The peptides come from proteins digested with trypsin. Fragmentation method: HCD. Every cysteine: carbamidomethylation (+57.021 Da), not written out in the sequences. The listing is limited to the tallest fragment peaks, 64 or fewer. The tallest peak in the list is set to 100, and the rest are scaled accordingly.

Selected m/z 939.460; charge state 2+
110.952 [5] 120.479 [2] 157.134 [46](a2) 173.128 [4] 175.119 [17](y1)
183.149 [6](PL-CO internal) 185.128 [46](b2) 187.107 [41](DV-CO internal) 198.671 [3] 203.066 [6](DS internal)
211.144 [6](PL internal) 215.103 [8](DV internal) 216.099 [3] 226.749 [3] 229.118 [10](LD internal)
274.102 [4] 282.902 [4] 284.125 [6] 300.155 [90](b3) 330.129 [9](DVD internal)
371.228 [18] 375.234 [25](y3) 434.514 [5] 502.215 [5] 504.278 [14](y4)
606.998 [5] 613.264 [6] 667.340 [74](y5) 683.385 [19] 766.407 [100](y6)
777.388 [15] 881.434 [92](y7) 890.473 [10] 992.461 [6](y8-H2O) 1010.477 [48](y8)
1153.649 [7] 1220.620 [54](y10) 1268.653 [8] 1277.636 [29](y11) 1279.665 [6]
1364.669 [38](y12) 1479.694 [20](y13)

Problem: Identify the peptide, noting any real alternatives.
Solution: ALDVDSGPLEN[Deamidated]VYESIR - firm

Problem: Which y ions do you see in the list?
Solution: y1, y3, y4, y5, y6, y7, y8, y10, y11, y12 and y13.